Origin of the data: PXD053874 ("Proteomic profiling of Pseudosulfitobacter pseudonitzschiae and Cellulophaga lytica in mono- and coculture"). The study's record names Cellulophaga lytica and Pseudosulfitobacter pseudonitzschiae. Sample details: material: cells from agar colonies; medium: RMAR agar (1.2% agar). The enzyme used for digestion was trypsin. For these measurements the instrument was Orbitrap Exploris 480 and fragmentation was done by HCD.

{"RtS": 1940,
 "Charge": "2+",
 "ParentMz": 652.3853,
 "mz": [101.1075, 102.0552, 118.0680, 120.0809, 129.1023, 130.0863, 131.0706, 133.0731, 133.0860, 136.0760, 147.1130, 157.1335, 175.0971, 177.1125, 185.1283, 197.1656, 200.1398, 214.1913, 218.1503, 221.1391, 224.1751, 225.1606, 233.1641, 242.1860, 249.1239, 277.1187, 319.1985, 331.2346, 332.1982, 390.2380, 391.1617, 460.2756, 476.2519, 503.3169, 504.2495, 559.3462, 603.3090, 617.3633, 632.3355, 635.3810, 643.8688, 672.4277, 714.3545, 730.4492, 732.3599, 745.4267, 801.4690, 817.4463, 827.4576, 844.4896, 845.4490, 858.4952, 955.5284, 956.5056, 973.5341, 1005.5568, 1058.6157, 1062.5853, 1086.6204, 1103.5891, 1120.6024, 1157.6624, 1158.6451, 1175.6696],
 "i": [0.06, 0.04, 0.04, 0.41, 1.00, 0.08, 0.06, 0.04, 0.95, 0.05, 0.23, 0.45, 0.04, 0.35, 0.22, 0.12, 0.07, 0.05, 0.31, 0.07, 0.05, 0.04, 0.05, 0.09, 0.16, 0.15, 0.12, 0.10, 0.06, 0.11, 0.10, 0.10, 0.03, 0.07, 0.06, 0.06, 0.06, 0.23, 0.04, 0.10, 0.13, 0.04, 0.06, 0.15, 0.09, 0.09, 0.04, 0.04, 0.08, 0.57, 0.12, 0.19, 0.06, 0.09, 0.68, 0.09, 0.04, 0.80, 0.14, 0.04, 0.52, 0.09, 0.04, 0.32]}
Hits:
1. KIGFGELVEIAK | secure
Mods: none
Elemental formula: C61H102N14O17
Calculated mass: 1302.7547 Da
Precursor mass error: +1.0 ppm
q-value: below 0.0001
Source protein: Aldehyde dehydrogenase (Pyrroloquinoline-quinone) (Celly_1798, F0RBY7)
Position in protein: 158-169
Measured neutral mass: 1302.756 Da
Annotated peaks:
mz,ion
147.1130,y1
218.1503,y2
331.2346,y3
460.2756,y4
559.3462,y5
672.4277,y6
801.4690,y7
858.4952,y8
1005.5568,y9
1062.5853,y10
1175.6696,y11
242.1860,b2
632.3355,b6
745.4267,b7
844.4896,b8
973.5341,b9
1086.6204,b10
1157.6624,b11
129.1023,y1-H2O
130.0863,y1-NH3
200.1398,y2-H2O
1158.6451,y11-NH3
224.1751,b2-H2O
225.1606,b2-NH3
827.4576,b8-NH3
955.5284,b9-H2O
956.5056,b9-NH3
101.1075,a1
214.1913,a2
643.8688,precursor-NH3++
391.1617,GFGE internal
102.0552,Imm-E
120.0809,Imm-F
Likely also present: AIFENLNLATAK/2 at m/z 652.87, with b2 185.1283, y3 319.1985, b3 332.1982, y4 390.2380, y5 503.3169, y6 617.3633, y7 730.4492, y10 1120.6024